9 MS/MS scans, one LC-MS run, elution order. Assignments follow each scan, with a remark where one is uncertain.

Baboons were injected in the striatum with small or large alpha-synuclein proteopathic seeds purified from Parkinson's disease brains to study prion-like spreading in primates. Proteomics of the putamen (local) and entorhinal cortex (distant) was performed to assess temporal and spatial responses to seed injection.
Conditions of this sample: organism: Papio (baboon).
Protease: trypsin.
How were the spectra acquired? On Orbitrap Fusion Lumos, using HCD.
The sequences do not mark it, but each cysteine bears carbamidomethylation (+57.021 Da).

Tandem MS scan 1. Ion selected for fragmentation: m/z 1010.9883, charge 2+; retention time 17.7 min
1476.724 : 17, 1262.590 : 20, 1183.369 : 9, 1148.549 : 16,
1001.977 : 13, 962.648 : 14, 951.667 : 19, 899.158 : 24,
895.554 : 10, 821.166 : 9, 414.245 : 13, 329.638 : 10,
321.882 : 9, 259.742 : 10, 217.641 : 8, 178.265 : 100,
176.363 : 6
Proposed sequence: EKDTATLNCQSSGSKPAAR [60%] or none of these [40%]
Fragment annotation: [(414.245, "y4"), (1001.977, "p-H2O(2+)"), (1148.549, "y11"), (1262.590, "y12"), (1476.724, "y14")]

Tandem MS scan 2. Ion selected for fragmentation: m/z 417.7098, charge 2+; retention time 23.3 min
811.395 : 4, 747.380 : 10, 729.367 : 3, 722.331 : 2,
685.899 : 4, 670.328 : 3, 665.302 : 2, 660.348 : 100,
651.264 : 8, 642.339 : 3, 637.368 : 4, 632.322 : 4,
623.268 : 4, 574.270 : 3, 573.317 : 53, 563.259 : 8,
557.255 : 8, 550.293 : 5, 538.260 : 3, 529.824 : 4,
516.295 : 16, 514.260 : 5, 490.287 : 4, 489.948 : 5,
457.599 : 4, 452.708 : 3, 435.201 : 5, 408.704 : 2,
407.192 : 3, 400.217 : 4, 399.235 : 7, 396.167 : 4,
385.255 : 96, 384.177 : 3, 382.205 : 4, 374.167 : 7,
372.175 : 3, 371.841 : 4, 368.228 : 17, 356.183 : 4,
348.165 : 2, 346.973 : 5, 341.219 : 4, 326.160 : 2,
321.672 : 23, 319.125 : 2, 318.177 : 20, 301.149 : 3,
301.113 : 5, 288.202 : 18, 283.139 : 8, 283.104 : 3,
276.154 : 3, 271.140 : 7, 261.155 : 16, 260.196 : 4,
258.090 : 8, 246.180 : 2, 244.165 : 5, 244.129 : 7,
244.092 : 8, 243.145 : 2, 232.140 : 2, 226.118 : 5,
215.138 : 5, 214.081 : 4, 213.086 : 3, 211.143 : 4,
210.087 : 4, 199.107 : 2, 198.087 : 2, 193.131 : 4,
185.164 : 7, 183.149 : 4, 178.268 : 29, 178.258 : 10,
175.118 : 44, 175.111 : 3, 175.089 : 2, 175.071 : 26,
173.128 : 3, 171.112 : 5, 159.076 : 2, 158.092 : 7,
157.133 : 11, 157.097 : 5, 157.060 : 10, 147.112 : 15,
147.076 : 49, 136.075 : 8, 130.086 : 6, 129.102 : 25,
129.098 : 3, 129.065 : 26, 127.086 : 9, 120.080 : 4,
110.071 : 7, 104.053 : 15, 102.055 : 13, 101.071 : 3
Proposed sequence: SSSGMPIR [99%]
Theoretical neutral mass: 833.4065 Da
Fragment annotation: [(104.053, "immonium M"), (147.076, "a2"), (157.060, "b2-H2O"), (158.092, "y1-NH3"), (175.071, "b2"), (175.118, "y1"), (183.149, "internal-PI-CO"), (211.143, "internal-PI"), (244.092, "b3-H2O"), (288.202, "y2"), (301.113, "b4-H2O"), (319.125, "b4"), (321.672, "y6-H2O(2+)"), (368.228, "y3-NH3"), (385.255, "y3"), (408.704, "p-H2O(2+)"), (516.295, "y4"), (573.317, "y5"), (642.339, "y6-H2O"), (660.348, "y6"), (729.367, "y7-H2O"), (747.380, "y7")]

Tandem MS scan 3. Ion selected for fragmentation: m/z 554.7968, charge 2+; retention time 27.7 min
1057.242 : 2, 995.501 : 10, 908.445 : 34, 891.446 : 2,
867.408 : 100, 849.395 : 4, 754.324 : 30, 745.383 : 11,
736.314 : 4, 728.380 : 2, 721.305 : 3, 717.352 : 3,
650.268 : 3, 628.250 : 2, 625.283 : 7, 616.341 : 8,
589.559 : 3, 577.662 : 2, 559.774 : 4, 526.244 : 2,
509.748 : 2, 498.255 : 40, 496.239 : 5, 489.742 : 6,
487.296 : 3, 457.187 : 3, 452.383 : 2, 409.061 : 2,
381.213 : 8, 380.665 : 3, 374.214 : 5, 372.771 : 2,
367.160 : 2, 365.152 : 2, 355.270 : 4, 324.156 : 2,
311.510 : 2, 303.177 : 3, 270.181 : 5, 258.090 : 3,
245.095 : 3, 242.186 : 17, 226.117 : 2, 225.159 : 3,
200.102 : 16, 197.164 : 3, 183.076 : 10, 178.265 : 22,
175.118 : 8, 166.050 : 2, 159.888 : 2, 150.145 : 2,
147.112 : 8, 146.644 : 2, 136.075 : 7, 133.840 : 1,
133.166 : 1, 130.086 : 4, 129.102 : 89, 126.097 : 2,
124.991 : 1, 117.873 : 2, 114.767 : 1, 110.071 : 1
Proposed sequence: IKIEEDYAK [99%]
Theoretical neutral mass: 1107.5812 Da
Fragment annotation: [(129.102, "y1-H2O"), (130.086, "y1-NH3"), (136.075, "immonium Y"), (147.112, "y1"), (225.159, "b2-NH3"), (242.186, "b2"), (355.270, "b3"), (381.213, "y3"), (489.742, "y8-NH3(2+)"), (496.239, "y4"), (498.255, "y8(2+)"), (625.283, "y5"), (728.380, "b6"), (736.314, "y6-H2O"), (754.324, "y6"), (849.395, "y7-H2O"), (867.408, "y7"), (891.446, "b7"), (995.501, "y8")]
Another precursor seems to contribute: AQYEEIAQR (2+, m/z 554.27): y1 175.118, b2 200.102, y2 303.177, y3 374.214, y4 487.296, y5 616.341, y6 745.383, y7 908.445

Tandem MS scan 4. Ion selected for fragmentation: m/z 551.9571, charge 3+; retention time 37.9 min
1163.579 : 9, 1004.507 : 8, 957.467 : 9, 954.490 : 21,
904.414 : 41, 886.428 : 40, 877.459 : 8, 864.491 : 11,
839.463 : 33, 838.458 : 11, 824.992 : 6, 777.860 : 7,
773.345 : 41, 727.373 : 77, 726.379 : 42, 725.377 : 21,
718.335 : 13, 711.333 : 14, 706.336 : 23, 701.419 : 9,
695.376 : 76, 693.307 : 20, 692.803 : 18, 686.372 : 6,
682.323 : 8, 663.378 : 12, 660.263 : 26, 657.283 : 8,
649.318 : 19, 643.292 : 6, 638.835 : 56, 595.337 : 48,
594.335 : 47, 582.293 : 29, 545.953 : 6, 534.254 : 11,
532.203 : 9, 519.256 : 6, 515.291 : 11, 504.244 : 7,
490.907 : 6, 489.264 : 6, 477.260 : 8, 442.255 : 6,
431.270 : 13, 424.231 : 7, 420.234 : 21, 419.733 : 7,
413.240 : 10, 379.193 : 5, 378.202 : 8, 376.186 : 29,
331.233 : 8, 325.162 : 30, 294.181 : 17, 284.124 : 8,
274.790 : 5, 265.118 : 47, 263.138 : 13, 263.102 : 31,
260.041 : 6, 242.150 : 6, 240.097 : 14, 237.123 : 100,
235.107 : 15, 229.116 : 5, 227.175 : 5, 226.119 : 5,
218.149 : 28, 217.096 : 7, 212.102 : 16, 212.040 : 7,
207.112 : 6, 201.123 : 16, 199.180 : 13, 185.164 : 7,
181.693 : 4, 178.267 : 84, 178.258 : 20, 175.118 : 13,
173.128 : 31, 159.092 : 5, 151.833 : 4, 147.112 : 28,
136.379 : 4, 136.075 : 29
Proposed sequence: TYIIGELHPDDRPK [99%]
Theoretical neutral mass: 1652.8522 Da
Fragment annotation: [(136.075, "immonium Y"), (147.112, "y1"), (237.123, "a2"), (265.118, "b2"), (378.202, "b3"), (413.240, "internal-IIGE"), (489.264, "y8(2+)"), (515.291, "y4"), (545.953, "p-H2O(3+)"), (582.293, "y10(2+)"), (638.835, "y11(2+)"), (686.372, "y12-H2O(2+)"), (695.376, "y12(2+)"), (727.373, "y6"), (1163.579, "y10")]

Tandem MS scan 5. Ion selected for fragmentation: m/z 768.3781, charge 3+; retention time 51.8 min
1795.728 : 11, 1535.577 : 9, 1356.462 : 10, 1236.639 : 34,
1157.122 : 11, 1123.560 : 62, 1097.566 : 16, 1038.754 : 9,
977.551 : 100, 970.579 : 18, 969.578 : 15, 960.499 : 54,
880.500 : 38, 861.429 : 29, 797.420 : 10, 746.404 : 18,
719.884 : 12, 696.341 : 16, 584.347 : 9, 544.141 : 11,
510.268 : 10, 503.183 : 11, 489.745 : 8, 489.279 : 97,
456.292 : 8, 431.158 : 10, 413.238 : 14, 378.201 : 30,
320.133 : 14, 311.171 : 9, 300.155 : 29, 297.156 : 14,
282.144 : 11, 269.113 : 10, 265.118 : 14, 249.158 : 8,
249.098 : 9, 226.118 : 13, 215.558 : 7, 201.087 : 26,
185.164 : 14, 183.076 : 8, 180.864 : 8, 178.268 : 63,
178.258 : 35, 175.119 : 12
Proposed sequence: AAAPQAWAGPM[Oxidation]EEPPQAQAPLR [90%]
Theoretical neutral mass: 2302.1165 Da
Fragment annotation: [(175.119, "y1"), (226.118, "internal-AGP"), (297.156, "internal-APQ"), (311.171, "b4"), (431.158, "internal-GPM[Oxidation]E"), (456.292, "y4"), (489.279, "y9(2+)"), (503.183, "internal-PM[Oxidation]EE"), (510.268, "b6"), (584.347, "y5"), (696.341, "b7"), (880.500, "y8"), (977.551, "y9")]
Another precursor seems to contribute: EAVLYVDSQEAALK (2+, m/z 768.40): b2 201.087, b3 300.155, b4 413.238, y7 746.404, y8 861.429, y9 960.499, y10 1123.560, y11 1236.639

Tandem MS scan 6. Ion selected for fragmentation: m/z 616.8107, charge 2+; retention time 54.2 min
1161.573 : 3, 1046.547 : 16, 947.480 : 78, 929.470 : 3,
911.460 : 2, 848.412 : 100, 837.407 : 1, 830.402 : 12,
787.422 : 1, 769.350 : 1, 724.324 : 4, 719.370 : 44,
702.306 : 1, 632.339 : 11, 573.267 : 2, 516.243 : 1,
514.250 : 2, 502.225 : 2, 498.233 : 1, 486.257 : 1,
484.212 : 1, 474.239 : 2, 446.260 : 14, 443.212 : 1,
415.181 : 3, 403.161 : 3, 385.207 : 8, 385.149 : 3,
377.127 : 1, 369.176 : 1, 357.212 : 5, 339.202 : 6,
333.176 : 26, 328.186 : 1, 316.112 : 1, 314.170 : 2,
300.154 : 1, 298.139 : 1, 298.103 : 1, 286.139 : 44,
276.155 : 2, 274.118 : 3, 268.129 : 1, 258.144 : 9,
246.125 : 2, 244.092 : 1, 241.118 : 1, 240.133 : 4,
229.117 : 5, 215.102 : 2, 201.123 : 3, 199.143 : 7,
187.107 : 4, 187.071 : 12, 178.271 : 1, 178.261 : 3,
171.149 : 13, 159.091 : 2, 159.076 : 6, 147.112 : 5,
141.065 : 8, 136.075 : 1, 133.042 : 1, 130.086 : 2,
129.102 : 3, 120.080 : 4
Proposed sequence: ADVVESWIGEK [99%]
Theoretical neutral mass: 1231.6085 Da
Fragment annotation: [(129.102, "y1-H2O"), (130.086, "y1-NH3"), (147.112, "y1"), (159.076, "a2"), (159.091, "immonium W"), (171.149, "internal-VV-CO"), (187.071, "b2"), (187.107, "internal-DV-CO"), (199.143, "internal-VV"), (201.123, "internal-VE-CO"), (215.102, "internal-DV"), (229.117, "internal-VE"), (258.144, "a3"), (268.129, "b3-H2O"), (274.118, "internal-SW"), (276.155, "y2"), (286.139, "b3"), (300.154, "internal-IGE"), (314.170, "internal-DVV"), (328.186, "internal-VVE"), (333.176, "y3"), (357.212, "a4"), (385.149, "internal-ESW-H2O"), (385.207, "b4"), (403.161, "internal-ESW"), (443.212, "internal-DVVE"), (446.260, "y4"), (474.239, "y8(2+)"), (486.257, "a5"), (502.225, "internal-VESW"), (514.250, "b5"), (516.243, "internal-ESWI"), (632.339, "y5"), (719.370, "y6"), (769.350, "b7-H2O"), (830.402, "y7-H2O"), (848.412, "y7"), (929.470, "y8-H2O"), (947.480, "y8"), (1046.547, "y9"), (1161.573, "y10")]

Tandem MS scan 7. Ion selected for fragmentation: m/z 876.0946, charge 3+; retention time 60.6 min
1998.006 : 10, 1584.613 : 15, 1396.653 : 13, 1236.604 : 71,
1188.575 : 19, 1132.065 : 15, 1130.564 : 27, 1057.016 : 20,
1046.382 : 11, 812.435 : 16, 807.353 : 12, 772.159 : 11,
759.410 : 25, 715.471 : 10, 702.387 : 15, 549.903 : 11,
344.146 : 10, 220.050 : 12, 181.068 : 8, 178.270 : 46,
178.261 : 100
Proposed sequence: GPPDFSSDEEREPTPILGSVAAAAGR [60%] or none of these [40%]
Fragment annotation: [(702.387, "y8"), (759.410, "y9"), (1130.564, "y22(2+)"), (1236.604, "y24(2+)")]

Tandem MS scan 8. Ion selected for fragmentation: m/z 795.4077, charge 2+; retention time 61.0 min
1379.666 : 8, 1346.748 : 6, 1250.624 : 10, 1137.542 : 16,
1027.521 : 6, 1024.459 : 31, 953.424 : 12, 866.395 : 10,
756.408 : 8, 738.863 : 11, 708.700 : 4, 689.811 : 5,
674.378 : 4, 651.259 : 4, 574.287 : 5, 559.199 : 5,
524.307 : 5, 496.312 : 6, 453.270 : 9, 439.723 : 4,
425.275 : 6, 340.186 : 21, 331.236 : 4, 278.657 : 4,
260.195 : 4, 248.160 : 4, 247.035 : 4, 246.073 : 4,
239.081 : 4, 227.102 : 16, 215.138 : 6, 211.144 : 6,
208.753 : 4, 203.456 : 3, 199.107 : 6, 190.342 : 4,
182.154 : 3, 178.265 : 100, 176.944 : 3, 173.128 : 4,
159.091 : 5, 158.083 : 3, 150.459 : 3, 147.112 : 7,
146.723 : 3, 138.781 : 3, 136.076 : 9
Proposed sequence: IPELLASGTVDDMTK [99%]
Theoretical neutral mass: 1588.8018 Da
Fragment annotation: [(147.112, "y1"), (211.144, "b2"), (248.160, "y2"), (340.186, "b3"), (425.275, "a4"), (453.270, "b4"), (524.307, "internal-PELLA"), (738.863, "y14(2+)"), (866.395, "y8"), (953.424, "y9"), (1024.459, "y10"), (1137.542, "y11"), (1250.624, "y12"), (1379.666, "y13")]

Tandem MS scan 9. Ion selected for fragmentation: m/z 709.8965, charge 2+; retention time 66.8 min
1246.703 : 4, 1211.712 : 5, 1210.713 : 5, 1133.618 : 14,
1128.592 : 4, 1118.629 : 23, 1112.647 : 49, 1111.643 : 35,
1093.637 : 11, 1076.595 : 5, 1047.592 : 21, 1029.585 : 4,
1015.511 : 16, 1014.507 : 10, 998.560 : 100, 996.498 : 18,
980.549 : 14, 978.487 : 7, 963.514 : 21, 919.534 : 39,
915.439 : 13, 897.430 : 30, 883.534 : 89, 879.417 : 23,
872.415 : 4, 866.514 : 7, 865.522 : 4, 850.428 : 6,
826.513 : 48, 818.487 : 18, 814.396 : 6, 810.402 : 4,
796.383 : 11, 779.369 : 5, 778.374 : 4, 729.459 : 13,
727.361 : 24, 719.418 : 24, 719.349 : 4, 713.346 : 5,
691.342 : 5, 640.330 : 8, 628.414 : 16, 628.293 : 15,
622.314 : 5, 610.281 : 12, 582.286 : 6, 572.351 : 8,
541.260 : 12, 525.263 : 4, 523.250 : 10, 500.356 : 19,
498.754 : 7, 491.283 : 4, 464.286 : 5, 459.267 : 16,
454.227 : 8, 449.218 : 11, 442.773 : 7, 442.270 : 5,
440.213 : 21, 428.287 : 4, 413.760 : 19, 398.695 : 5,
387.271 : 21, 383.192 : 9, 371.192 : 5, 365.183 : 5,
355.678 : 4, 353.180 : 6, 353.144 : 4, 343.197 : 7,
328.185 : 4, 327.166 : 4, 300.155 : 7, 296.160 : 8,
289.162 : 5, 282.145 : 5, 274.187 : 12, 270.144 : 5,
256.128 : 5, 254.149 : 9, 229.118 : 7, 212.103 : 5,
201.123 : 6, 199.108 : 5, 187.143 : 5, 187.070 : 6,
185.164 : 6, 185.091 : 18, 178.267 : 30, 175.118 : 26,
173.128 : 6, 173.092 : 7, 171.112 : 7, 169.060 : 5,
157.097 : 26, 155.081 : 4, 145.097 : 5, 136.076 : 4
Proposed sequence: TALGIIQEEGFLK [90%] or EGIAQTVFLGLNR isolated at M+1 [5%]
Another sequence also explains some of the peaks.
Theoretical neutral mass: 1417.7817 Da
Fragment annotation (best match): [(145.097, "a2"), (155.081, "b2-H2O"), (173.092, "b2"), (343.197, "b4"), (464.286, "y4"), (850.428, "y7"), (963.514, "y8"), (1076.595, "y9"), (1133.618, "y10"), (1246.703, "y11")]
Another precursor seems to contribute: SPPTSASVSTVIDGPTQILVR (3+, m/z 709.05): y1 175.118, b2 185.091, y2 274.187, b3 282.145, b4 383.192, y3 387.271, y4 500.356, b6 541.260, b7 628.293, y5 628.414, b8 727.361, y6 729.459, b9 814.396, y7 826.513, y8 883.534, b10 915.439, y9 998.560, b11 1014.507, y10 1111.643, y11 1210.713